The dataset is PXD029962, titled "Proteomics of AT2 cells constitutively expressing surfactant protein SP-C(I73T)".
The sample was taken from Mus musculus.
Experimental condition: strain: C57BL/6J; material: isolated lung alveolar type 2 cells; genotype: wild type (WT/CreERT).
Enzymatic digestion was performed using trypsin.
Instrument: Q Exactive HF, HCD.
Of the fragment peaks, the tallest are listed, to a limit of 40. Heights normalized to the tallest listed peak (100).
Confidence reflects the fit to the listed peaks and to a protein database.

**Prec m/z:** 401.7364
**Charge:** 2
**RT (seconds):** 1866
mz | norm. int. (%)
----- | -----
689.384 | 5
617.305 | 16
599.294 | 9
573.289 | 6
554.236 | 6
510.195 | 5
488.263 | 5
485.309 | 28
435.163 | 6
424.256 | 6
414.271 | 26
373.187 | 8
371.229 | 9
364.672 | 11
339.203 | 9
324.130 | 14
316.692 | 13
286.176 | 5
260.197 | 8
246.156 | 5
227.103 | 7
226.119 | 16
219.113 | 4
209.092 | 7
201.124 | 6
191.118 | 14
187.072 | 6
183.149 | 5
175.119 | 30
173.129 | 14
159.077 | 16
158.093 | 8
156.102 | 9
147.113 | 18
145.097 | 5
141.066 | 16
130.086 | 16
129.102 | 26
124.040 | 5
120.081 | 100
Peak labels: y1 +K = 147.11, y7 = 689.38, b2 +LS = 201.12, y1-H2O = 129.10, y1-NH3 = 130.09, a2 = 173.13
Call: LSVEGAVK (prob. 90%)
Molecular formula: C35H63N9O12 | Precursor error: -1.7 ppm | Share of listed intensity explained: 16% | Bond coverage: 3 of 7 | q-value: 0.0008 | Species: Mus musculus | Neutral mass: 801.458 Da | Order not fixed by the main ion series: V3-V7